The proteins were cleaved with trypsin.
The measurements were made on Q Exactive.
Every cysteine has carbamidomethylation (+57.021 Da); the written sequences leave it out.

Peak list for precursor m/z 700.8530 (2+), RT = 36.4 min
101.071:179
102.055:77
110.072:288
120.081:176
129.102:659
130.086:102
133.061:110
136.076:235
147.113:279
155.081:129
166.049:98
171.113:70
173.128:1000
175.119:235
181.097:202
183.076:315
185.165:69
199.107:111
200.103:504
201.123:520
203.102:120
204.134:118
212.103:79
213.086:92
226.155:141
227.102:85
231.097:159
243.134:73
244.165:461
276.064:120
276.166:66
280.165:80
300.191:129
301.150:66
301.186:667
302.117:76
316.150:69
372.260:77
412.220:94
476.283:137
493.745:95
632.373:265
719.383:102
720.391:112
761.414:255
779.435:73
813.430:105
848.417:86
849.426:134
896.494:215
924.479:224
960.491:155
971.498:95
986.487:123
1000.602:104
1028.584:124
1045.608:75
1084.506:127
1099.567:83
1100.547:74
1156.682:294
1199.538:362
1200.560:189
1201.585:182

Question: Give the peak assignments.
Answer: y1 +K = 147.113 | y2 +G = 204.134 | y3 +P = 301.186 | y9 = 971.498 | y10 +E = 1100.547 | y11 +T = 1201.585 | b2 +AQ = 200.103 | b3 +T = 301.150 | y1-H2O = 129.102 | y1-NH3 = 130.086 | y4-H2O = 412.220 | b2-NH3 = 183.076 | Q immonium = 101.071 | E immonium = 102.055

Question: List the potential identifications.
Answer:
1. AQTEGELELEPGK (0.90)
Likely interfering peptide: TVDCYEGVTVTR [z=2] - y1 = 175.119 | b2 = 201.123 | y2 = 276.166 | b3 = 316.150 | y4 = 476.283 | y6 = 632.373 | y7 = 761.414 | y8 = 924.479 | y9 = 1084.506 | y10 = 1199.538